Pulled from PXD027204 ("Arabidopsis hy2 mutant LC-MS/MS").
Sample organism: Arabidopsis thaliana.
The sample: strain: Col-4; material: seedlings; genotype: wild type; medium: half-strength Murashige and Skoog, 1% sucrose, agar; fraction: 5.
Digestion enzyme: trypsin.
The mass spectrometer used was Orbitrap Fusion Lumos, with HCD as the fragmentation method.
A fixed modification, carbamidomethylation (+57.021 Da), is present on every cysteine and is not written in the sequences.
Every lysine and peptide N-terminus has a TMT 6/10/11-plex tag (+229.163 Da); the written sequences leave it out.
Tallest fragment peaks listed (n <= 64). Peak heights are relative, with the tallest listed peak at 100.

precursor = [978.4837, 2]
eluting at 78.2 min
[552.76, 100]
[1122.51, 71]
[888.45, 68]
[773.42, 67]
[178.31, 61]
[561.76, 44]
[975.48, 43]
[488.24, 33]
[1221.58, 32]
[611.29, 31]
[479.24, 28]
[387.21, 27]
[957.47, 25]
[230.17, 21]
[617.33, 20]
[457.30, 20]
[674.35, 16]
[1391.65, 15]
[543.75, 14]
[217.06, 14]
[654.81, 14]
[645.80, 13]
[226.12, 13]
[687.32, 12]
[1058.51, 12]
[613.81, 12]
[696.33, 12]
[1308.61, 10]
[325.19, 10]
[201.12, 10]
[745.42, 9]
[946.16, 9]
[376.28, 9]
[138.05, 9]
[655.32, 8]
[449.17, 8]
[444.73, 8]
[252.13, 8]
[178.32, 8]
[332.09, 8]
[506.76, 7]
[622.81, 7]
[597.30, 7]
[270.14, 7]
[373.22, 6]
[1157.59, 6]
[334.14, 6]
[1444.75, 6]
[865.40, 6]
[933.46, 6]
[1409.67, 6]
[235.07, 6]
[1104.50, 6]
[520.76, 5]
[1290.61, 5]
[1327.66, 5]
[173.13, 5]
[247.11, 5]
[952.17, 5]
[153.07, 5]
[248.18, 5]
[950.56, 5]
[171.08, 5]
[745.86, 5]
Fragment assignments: b2 (457.30); b3 (617.33); b4 (674.35); b5 (773.42); b6 (888.45); b7 (975.48); b8 (1122.51); b9 (1221.58); b10 (1308.61); b11 (1409.67); b7-H2O (957.47); b8-CH4SO (1058.51); b8-H2O (1104.50); b9-CH4SO (1157.59); b10-H2O (1290.61); b11-H2O (1391.65); a5 (745.42); internal SM(ox)V (334.14); internal VDSM(ox) (449.17); tag ion (230.17)
Plausible peptides: {"NICGVDSM(ox)VSTVAATVS": 0.99}
Mods: oxidation on M8
Calculated monoisotopic mass: 1954.9543 Da
Mass error: -0.7 ppm
Matched intensity: 43%
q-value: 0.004
Measured neutral mass: 1954.953 Da
Termini: one end was not made by the enzyme
Order taken from the database: N1-I2, V12-S17